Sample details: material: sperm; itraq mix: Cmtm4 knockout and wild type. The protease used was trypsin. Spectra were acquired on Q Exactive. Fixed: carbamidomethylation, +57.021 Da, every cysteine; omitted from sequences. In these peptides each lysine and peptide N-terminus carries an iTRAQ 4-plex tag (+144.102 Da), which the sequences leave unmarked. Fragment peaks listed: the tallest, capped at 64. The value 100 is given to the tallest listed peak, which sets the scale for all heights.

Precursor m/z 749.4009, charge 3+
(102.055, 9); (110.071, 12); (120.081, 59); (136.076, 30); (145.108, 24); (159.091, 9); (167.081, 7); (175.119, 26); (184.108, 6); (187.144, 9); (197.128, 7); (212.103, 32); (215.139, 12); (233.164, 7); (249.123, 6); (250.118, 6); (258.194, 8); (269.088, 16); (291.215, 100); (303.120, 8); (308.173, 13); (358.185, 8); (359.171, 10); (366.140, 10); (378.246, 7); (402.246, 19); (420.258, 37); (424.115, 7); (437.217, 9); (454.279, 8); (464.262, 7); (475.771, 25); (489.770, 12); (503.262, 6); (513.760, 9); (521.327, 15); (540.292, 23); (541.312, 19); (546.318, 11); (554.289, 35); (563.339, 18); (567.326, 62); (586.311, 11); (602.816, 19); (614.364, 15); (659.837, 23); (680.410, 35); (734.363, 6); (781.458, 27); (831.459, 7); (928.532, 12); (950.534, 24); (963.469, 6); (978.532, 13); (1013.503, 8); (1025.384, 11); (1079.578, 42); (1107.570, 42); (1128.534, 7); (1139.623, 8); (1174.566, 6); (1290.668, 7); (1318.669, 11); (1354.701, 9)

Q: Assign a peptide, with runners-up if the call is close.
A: YVRPGGGFEPNFTLFEK
How sure: 0.99
Could also be: none

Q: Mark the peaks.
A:
mz,ion
291.22,y1
567.33,y3
120.08,F immonium
1079.58,a9
1107.57,b9
420.26,y2
680.41,y4
554.29,b9++
212.10,int PN
136.08,Y immonium
781.46,y5
145.11,tag ion
950.53,a8
659.84,b11++
602.82,b10++
402.25,y2-H2O
563.34,b3
978.53,b8
308.17,b1
928.53,y6
489.77,b8++
215.14,int TL
1318.67,b11
546.32,b3-NH3
359.17,int PNF
187.14,int TL-CO
102.06,E immonium
1139.62,y8
197.13,int TL-H2O
831.46,b7
1290.67,a11
249.12,int FT
184.11,int PN-CO